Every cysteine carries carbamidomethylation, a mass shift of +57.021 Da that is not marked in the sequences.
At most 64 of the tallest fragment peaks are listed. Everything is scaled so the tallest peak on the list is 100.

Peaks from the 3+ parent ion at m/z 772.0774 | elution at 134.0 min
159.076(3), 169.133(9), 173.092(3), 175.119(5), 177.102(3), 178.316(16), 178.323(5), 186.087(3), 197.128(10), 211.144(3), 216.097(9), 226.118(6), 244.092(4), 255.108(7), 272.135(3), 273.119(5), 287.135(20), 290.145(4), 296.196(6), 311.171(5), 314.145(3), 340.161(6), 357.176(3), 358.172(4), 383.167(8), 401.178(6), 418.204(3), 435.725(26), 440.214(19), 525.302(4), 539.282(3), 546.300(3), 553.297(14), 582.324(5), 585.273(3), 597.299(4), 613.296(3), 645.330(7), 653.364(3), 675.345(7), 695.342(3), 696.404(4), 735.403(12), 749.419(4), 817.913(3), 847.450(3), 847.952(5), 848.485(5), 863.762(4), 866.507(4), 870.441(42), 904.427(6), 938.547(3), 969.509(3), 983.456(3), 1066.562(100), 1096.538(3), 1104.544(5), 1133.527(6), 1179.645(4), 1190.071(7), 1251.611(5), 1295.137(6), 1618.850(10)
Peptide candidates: {"(+43.01)-ATGQPVVPVNEIPVPQGAVAGDR": "85%"}
PTMs: carbamylation on the N-terminus | Calculated monoisotopic mass: 2313.2077 Da | Precursor mass error: +1.1 ppm | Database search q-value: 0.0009
Peak labels: 159.076 = internal-TG, 169.133 = internal-PV-CO, 175.119 = y1, 186.087 = internal-GQ, 197.128 = internal-PV, 211.144 = internal-IP, 216.097 = b2, 226.118 = internal-QP, 244.092 = internal-NE, 255.108 = b3-H2O, 272.135 = y2-H2O, 273.119 = b3, 287.135 = internal-TGQ, 290.145 = y2, 296.196 = internal-PVV, 311.171 = internal-PVN, 357.176 = internal-NEI, 383.167 = b4-H2O, 401.178 = b4, 418.204 = y4, 435.725 = y9++, 440.214 = internal-PVNE, 553.297 = internal-PVNEI, 597.299 = b6, 645.330 = y7, 870.441 = y9, 969.509 = y10, 1066.562 = y11, 1179.645 = y12, 1618.850 = y16

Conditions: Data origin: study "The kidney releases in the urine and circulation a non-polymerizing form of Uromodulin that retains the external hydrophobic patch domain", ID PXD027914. Conditions of this sample: organism: Homo sapiens; method: Orbitrap Fusion Lumos, trypsin digest, EThcD. Digestion protease: trypsin. Tandem mass spectra were obtained by HCD.